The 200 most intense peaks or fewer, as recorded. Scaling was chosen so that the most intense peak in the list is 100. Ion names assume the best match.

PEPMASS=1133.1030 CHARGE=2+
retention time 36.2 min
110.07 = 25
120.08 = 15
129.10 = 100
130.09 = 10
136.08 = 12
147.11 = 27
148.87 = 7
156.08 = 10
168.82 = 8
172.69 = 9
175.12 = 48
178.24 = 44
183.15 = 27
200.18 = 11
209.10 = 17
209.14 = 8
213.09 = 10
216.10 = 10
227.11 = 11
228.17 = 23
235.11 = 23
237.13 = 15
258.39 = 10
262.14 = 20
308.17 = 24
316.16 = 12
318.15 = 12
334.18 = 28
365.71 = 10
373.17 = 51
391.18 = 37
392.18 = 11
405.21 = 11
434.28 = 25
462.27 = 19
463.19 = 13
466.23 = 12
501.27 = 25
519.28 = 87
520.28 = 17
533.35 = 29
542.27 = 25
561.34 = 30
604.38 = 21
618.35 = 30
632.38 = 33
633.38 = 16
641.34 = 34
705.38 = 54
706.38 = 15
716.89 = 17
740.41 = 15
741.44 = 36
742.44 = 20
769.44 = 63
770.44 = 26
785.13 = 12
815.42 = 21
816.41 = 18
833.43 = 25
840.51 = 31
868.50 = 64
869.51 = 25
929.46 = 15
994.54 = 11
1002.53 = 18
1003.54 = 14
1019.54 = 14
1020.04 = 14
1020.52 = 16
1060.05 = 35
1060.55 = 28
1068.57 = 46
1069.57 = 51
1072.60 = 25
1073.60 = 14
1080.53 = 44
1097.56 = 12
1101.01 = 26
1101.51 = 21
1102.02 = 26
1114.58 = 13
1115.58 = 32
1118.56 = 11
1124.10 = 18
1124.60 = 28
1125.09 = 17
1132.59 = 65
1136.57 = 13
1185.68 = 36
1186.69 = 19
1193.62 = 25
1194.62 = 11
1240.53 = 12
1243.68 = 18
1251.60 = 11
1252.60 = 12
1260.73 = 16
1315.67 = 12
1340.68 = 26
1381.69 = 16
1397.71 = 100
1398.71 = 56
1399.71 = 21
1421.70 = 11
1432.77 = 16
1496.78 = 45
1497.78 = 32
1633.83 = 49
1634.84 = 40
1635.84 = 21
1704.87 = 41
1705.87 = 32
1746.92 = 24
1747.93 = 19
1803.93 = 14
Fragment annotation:
147.11 y1 +K
262.14 y2 +D
391.18 y3 +E
519.28 y4 +K
618.35 y5 +V
705.38 y6 +S
833.43 y7 +Q
1080.53 y9 +GW[Trp->Kynurenin]
1193.62 y10 +L
1340.68 y11 +F
1397.71 y12 +G
1496.78 y13 +V
1633.83 y14 +H
1704.87 y15 +A
1803.93 y16 +V
228.17 b2 +KV
462.27 b4 +SF
561.34 b5 +V
632.38 b6 +A
769.44 b7 +H
868.50 b8 +V
1072.60 b10 +GF
1185.68 b11 +L
1432.77 b13 +GW[Trp->Kynurenin]
716.89 b13++
1746.92 b16 +QSV
1002.53 b18++ +KE
1060.05 b19++ +D
129.10 y1-H2O
130.09 y1-NH3
373.17 y3-H2O
501.27 y4-H2O
815.42 y7-H2O
816.41 y7-NH3
200.18 a2
434.28 a4
533.35 a5
604.38 a6
741.44 a7
840.51 a8
1124.10 p-H2O++
1124.60 p-NH3++
209.10 internal AH
209.14 internal HV-CO
216.10 internal QS
235.11 internal SF
237.13 internal HV
308.17 internal VAH
316.16 internal VSF-H2O
334.18 internal VSF
405.21 internal SFVA
110.07 H immonium
120.08 F immonium
392.18 y3 isotope
520.28 y4 isotope
633.38 b6 isotope
706.38 y6 isotope
742.44 a7 isotope
770.44 b7 isotope
869.51 b8 isotope
1060.55 b19++ isotope
1073.60 b10 isotope
1125.09 p-NH3++ isotope
1186.69 b11 isotope
1194.62 y10 isotope
1398.71 y12 isotope
1399.71 y12 2nd isotope
1497.78 y13 isotope
1634.84 y14 isotope
1635.84 y14 2nd isotope
1705.87 y15 isotope
1747.93 b16 isotope
Best match: KVSFVAHVGFLGW[Trp->Kynurenin]QSVKEDK [90%]
Modified residues: oxidation to kynurenine on W13; Elemental formula: C105H161N27O29; Precursor error: -1.7 ppm; Explained intensity: 71%; Cleavages seen: 16 of 19; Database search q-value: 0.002

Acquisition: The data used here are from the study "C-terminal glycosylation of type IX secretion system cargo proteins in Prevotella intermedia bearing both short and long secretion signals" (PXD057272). The sample under study is from Prevotella intermedia ATCC 25611 = DSM 20706. Sample conditions: strain: ATCC 25611; medium: brain-heart infusion and tryptic soy broth with hemin, vitamin K and cysteine; time: 24 h growth. Digestion of the proteins employed trypsin. Instrument = Orbitrap Fusion Lumos.